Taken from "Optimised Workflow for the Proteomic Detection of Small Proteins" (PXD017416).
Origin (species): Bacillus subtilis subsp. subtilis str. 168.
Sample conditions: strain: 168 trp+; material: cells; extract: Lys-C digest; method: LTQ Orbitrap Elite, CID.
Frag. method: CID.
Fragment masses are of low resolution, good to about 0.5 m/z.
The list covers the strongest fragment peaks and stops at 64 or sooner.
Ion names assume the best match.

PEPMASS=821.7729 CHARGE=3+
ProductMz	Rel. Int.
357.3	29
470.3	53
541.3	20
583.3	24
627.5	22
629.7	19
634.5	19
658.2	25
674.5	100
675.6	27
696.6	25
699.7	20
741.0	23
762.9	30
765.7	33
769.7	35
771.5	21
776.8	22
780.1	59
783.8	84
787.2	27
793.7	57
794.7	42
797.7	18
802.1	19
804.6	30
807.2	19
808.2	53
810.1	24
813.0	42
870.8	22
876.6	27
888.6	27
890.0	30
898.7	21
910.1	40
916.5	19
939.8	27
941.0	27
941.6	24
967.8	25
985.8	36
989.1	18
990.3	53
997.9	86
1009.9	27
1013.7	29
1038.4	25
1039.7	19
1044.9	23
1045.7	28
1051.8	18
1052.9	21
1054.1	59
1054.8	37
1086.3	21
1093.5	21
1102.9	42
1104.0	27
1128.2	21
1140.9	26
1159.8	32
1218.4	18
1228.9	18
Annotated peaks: y15(2+) at 783.8, y18(2+) at 941.0, y19(2+) at 997.9, y20(2+) at 1054.1, b3 at 357.3, b4 at 470.3, b5 at 583.3, b7 at 797.7, b8 at 898.7, b15(2+) at 804.6, b19(2+) at 985.8, b13-H2O(2+) at 674.5
Peptide: (+43.01)-DVVLLDVTPLSLGIETM(+15.99)GGVFTK 40% / anything else 60%
Neutral mass: 2462.297 Da